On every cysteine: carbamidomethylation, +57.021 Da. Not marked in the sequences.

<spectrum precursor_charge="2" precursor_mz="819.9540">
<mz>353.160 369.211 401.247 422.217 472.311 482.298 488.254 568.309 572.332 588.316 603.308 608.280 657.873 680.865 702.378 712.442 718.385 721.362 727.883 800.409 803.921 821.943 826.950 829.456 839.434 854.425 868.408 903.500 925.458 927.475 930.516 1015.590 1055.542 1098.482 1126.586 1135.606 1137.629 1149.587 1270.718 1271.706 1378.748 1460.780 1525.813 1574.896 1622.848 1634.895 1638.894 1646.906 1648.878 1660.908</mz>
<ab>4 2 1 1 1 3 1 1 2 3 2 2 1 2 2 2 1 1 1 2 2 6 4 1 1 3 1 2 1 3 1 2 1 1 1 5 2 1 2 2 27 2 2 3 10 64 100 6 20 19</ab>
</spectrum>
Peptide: LFPLIQAM[Oxidation]HPSLAGK
Confidence: fairly high
Lower-ranked matches: none
Monoisotopic mass: 1637.8963 Da
Explained intensity: 43%
Cleavages seen: 7 of 14
Protein match: Polyadenylate-binding protein 1 (Pabpc1, P29341)
Position in protein: 566-580
Organism: Mus musculus
Neutral mass: 1637.893 Da
Residues whose order the peaks leave open: P3-I5, A7-M8, P10-A13, G14-K15
Peak assignments:
| m/z | ion |
|---|---|
| 572.332 | y6 |
| 927.475 | y9 |
| 1055.542 | y10 |
| 1378.748 | y13 |
| 1525.813 | y14 |
| 712.442 | b6 |
| 930.516 | b8 |
| 718.385 | b13(2+) |
| 680.865 | y13-18(2+) |
| 1638.894 | p |

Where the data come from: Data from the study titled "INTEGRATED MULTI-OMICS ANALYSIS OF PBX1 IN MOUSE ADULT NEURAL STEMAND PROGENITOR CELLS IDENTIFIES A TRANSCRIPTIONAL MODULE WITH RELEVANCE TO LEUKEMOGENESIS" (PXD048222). Source species: Mus musculus. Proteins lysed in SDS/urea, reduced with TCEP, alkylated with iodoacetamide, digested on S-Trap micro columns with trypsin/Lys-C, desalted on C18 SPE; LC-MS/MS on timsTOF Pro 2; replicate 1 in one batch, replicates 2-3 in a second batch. Proteolysis was carried out with trypsin. Source instrument: timsTOF Pro 2. Processing: isotope clusters collapsed and converted to charge 1; other peaks left as measured.